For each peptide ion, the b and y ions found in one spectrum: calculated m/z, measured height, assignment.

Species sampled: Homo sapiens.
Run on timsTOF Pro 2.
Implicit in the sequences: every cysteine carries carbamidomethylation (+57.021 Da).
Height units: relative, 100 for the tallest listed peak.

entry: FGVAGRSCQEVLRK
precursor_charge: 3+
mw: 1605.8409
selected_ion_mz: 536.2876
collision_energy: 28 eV
m/z|abundance %|annotation
258.187|2|y4^2
303.214|17|y2
515.366|19|y4
546.748|24|b10^2
588.319|15|y9^2
616.830|16|y10^2
644.409|16|y5
652.349|100|y11^2
652.824|13|b12^2
701.883|46|y12^2
730.394|50|y13^2
730.875|31|b13^2
835.388|11|b8
//

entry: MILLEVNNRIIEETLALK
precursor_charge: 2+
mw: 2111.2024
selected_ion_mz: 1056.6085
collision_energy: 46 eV
m/z|abundance %|annotation
331.234|79|y3
471.300|17|b4
545.366|29|y5
674.408|97|y6
803.451|72|y7
813.454|43|b7
927.497|100|b8
//

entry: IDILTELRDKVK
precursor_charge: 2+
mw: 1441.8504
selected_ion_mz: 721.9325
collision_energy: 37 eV
m/z|abundance %|annotation
229.118|57|b2
342.202|49|b3
374.276|31|y3
489.303|68|y4
556.334|100|b5
645.404|40|y5
685.377|49|b6
758.488|34|y6
887.531|45|y7
954.562|43|b8
988.579|68|y8
1069.589|16|b9
1101.663|40|y9
1197.684|33|b10
1214.747|27|y10
1296.752|17|b11
//

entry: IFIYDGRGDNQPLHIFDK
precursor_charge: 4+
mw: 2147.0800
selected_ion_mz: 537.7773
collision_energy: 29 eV
m/z|abundance %|annotation
261.160|46|b2
374.244|33|b3
409.208|46|y3
435.248|100|y7^2
522.292|53|y4
556.298|46|y9^2
659.351|53|y5
709.356|31|b6
748.884|38|y13^2
772.435|13|y6
806.397|50|y14^2
869.488|53|y7
887.929|76|y15^2
1283.638|28|y11
//

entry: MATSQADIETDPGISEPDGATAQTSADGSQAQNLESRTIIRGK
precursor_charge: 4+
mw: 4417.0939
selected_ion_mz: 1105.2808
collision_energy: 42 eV
m/z|abundance %|annotation
590.260|22|b6
705.287|51|b7
818.371|100|b8
1048.462|77|b10
1130.586|35|y21^2
1163.489|48|b11
1430.647|27|b14
//

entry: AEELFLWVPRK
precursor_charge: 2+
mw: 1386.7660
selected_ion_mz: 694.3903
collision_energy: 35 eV
m/z|abundance %|annotation
330.130|72|b3
400.267|100|y3
443.214|52|b4
499.335|62|y4
590.282|18|b5
685.414|67|y5
703.366|46|b6
798.498|38|y6
889.445|43|b7
945.567|50|y7
988.514|7|b8
1187.693|38|y9
1316.736|29|y10
//

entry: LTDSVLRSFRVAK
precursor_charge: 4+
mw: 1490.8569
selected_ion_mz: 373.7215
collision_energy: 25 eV
m/z|abundance %|annotation
473.319|53|y4
488.806|88|y8^2
538.340|62|y9^2
581.856|83|y10^2
639.370|100|y11^2
707.420|40|y6
//